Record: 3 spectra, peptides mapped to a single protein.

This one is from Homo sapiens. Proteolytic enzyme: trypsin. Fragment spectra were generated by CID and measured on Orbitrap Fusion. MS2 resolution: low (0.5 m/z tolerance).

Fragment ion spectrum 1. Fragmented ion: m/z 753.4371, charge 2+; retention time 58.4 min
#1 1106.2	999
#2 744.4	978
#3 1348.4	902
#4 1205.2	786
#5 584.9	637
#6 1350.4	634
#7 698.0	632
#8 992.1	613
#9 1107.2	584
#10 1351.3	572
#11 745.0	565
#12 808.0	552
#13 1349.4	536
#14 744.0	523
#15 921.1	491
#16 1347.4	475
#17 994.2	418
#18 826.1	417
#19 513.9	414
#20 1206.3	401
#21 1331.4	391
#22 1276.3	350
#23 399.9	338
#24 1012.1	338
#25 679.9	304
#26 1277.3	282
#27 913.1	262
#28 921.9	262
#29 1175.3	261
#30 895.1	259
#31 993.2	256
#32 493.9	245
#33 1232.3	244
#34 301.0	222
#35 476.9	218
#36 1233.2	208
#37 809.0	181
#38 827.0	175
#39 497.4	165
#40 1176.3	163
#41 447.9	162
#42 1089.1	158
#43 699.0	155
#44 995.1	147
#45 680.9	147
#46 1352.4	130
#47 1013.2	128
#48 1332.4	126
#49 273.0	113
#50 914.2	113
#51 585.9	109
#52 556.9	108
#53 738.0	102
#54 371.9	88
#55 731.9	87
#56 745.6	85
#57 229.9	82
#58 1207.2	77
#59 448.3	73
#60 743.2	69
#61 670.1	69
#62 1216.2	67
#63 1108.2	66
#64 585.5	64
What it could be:
1. [TMT6plex]-AVNALQSVYGVR, high, 99%
What each peak is:
301.0,b1
371.9,a2
399.9,b2
476.9,y4-17
493.9,y4
513.9,b3
556.9,a4
584.9,b4
670.1,a5
679.9,y6
698.0,b5
699.0,b5 isotope
744.0,precursor-18^2+
745.0,precursor-17^2+
808.0,y7
809.0,y7 isotope
826.1,b6
827.0,b6 isotope
895.1,b7-18
913.1,b7
914.2,b7 isotope
921.1,y8
921.9,y8 isotope
992.1,y9
993.2,y9 isotope
994.2,b8-18
1012.1,b8
1013.2,b8 isotope
1089.1,y10-17
1106.2,y10
1107.2,y10 isotope
1175.3,b9
1176.3,b9 isotope
1205.2,y11
1206.3,y11 isotope
1232.3,b10
1233.2,b10 isotope
1331.4,b11
1332.4,b11 isotope

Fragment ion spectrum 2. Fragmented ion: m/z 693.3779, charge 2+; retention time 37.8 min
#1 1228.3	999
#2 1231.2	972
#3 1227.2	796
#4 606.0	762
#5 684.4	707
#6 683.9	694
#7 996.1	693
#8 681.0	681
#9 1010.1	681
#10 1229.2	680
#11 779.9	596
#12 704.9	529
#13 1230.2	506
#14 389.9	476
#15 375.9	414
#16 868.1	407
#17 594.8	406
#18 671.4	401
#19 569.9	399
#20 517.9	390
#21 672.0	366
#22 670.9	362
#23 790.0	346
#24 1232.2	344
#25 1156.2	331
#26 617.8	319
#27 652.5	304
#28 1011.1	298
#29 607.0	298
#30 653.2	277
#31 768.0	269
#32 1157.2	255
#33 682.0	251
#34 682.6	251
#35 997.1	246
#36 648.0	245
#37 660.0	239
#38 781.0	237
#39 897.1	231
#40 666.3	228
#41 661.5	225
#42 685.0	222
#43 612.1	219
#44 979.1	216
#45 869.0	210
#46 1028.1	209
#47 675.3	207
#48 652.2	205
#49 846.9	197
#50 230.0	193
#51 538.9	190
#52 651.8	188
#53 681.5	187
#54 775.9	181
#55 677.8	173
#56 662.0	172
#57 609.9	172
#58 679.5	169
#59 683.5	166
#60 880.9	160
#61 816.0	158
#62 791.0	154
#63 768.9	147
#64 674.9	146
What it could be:
1. [TMT6plex]-C[Carbamidomethyl]VESAAYK[TMT6plex], high, 98%
What each peak is:
375.9,y1
389.9,b1
538.9,y2
609.9,y3
617.8,b3
681.0,y4
684.4,precursor-18^2+
704.9,b4
768.0,y5
768.9,y5 isotope
775.9,b5
846.9,b6
897.1,y6
979.1,y7-17
996.1,y7
997.1,y7 isotope
1010.1,b7
1011.1,b7 isotope

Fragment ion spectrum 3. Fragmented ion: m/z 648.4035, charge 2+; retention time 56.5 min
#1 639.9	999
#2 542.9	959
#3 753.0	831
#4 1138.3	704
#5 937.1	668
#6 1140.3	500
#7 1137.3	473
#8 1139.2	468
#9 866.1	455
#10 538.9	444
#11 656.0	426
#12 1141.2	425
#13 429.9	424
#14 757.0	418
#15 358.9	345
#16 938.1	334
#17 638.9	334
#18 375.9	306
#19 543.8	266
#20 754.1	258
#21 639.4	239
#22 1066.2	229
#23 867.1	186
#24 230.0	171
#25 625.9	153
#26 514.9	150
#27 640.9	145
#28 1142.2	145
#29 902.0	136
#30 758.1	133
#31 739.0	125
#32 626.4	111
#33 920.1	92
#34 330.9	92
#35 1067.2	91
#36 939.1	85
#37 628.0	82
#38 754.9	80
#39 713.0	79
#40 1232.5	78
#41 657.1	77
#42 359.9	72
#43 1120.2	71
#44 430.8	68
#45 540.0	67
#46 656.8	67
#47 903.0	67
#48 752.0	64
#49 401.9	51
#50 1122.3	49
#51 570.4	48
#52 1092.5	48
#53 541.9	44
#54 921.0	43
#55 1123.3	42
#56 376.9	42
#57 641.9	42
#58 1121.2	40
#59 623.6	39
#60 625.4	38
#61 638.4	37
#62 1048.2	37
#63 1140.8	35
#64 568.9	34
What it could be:
1. [TMT6plex]-EALLTYK[TMT6plex], high, 98%
What each peak is:
330.9,a1
358.9,b1
359.9,b1 isotope
375.9,y1
401.9,a2
429.9,b2
430.8,b2 isotope
514.9,a3
538.9,y2
540.0,y2 isotope
542.9,b3
543.8,b3 isotope
628.0,a4
638.9,precursor-18^2+
639.9,y3
640.9,y3 isotope
656.0,b4
656.8,b4 isotope
739.0,b5-18
753.0,y4
754.1,y4 isotope
757.0,b5
758.1,b5 isotope
866.1,y5
867.1,y5 isotope
902.0,b6-18
903.0,b6-18 isotope
920.1,b6
921.0,b6 isotope
937.1,y6
938.1,y6 isotope

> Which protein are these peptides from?
Carboxypeptidase A6 (CPA6, Q8N4T0).

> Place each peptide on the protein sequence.
EALLTYK (212-218), CVESAAYK (346-353), AVNALQSVYGVR (354-365).

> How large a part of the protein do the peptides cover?
Sequence coverage: 27/437 residues, 6%.